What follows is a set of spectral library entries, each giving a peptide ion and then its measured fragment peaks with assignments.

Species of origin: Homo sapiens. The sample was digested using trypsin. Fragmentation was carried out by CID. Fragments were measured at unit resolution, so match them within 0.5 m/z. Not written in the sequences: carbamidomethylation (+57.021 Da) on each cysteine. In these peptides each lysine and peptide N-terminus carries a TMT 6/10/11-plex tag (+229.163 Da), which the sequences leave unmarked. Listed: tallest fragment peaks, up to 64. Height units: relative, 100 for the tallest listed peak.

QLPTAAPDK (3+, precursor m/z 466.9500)
244.20	3	?
285.90	1	?
294.05	1	?
294.91	100	y3++
296.03	1	?
316.31	1	?
330.46	11	y4++
346.27	1	?
347.31	2	?
348.50	1	?
361.89	24	b5-H2O++
370.94	34	b5++
375.36	2	?
376.28	8	y1
377.22	2	y1 iso1
384.41	1	?
397.43	7	b6-H2O++
406.43	71	b6++
407.74	2	?
409.27	1	?
417.38	2	?
423.50	1	?
431.99	2	?
435.91	1	?
438.03	1	?
446.44	1	?
447.16	1	?
449.17	2	?
450.85	1	?
452.62	3	?
455.18	6	?
458.16	8	?
461.10	6	precursor-H2O+++
491.18	7	y2
492.30	1	y2 iso1
512.95	1	?
536.91	1	?
587.49	3	?
588.34	53	y3
589.33	16	y3 iso1
634.56	2	?
651.70	2	?
659.24	2	y4
669.32	1	?
740.39	8	b5
741.38	4	b5 iso1
793.44	3	b6-H2O
794.41	2	b6-H2O iso1
810.46	1	?
811.47	23	b6
812.51	11	b6 iso1
Certainty: 0.99

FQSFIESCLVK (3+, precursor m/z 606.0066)
292.07	8	?
374.76	6	y4++
376.28	100	y1
377.18	16	?
418.43	5	?
420.27	14	?
421.18	5	?
424.80	70	?
425.47	8	?
457.41	7	y2-H2O
463.44	5	?
475.31	86	y2
476.26	6	y2 iso1
484.46	5	?
489.28	5	?
491.37	37	b6++
492.21	16	?
507.74	4	?
518.48	7	?
524.27	10	?
532.91	23	?
533.83	10	?
535.20	14	b7++
539.36	7	y7++
549.12	16	?
560.42	16	?
569.10	5	?
570.17	10	?
578.11	17	?
588.52	27	y3
589.55	34	?
592.06	9	?
592.73	14	?
596.93	25	?
614.52	6	?
615.17	6	?
625.89	100	?
638.37	42	?
639.32	5	?
657.36	7	?
661.74	8	?
662.81	15	?
663.43	9	?
668.17	5	?
671.58	58	b9++
676.34	11	?
677.04	12	?
717.72	12	?
718.41	4	?
720.88	88	b10++ or y10++
721.72	16	?
740.37	10	?
748.32	6	y4
839.84	8	?
848.32	12	?
849.33	15	?
850.28	6	?
852.35	9	b5
967.35	13	?
968.30	37	?
981.50	5	b6
982.35	10	?
1052.47	7	?
1137.64	7	?
Certainty: 0.99

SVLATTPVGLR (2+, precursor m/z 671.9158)
230.25	21	?
289.32	7	a1
317.25	25	b1
328.13	10	y3-NH3
359.23	9	?
376.23	14	?
388.35	13	a2
416.46	46	b2
472.30	7	?
473.31	8	?
501.38	8	a3
524.33	16	y5-NH3
529.39	42	b3
530.29	27	?
531.24	8	?
541.52	21	y5
600.38	36	b4
630.00	7	?
639.97	7	?
640.90	16	?
642.31	18	y6
643.27	7	y6 iso1
650.21	100	?
651.65	13	?
652.46	8	?
655.94	11	?
657.15	22	?
660.91	8	?
662.77	62	precursor-H2O++
663.43	29	?
665.61	10	?
701.34	24	b5
719.19	13	?
743.32	30	y7
744.50	7	y7 iso1
758.37	9	?
784.45	23	b6-H2O
802.37	40	b6
803.55	11	b6 iso1
813.46	8	?
814.41	47	y8
815.45	14	y8 iso1
843.83	8	?
871.42	7	a7
891.84	55	?
896.24	7	?
911.52	8	?
916.48	11	?
917.14	11	?
927.54	54	y9
928.68	23	y9 iso1
984.60	9	?
985.59	10	?
998.54	20	b8
1026.57	25	y10
1055.87	16	?
1113.62	20	?
1168.64	8	b10
1184.75	15	?
1185.74	37	?
1186.73	19	?
1187.65	30	?
1188.63	27	?
1189.65	13	?
Certainty: 0.99

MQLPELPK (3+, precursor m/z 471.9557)
227.13	8	?
229.23	4	?
230.20	24	?
231.17	3	?
237.26	100	y2++
293.86	22	y3++
301.50	2	?
313.19	3	?
315.20	3	?
316.20	4	?
317.14	3	?
318.16	4	?
319.13	3	?
330.54	2	?
340.21	22	?
341.21	4	?
350.22	8	?
350.97	3	?
359.23	7	y1-NH3
375.25	3	?
376.26	44	y1
377.21	7	y1 iso1
386.12	3	?
398.04	3	?
400.68	3	?
406.92	32	y5++
409.45	7	?
412.68	2	?
414.92	65	b5++
421.62	2	?
422.63	2	?
426.88	4	?
434.36	3	?
441.30	2	?
443.29	2	?
444.33	6	?
448.71	4	?
449.93	12	?
451.17	2	?
452.37	2	?
454.18	3	?
455.30	12	y2-H2O
456.34	2	?
457.53	14	?
458.99	6	?
460.33	3	?
463.34	36	y6++
465.37	3	?
466.36	3	?
489.24	3	b2
490.30	2	?
504.25	2	?
519.54	2	?
586.42	5	y3
601.23	2	?
602.32	46	b3
603.33	13	b3 iso1
827.49	3	?
828.36	78	b5
829.48	44	b5 iso1
904.47	4	?
905.42	3	?
941.46	24	b6
942.51	14	b6 iso1
Certainty: 0.95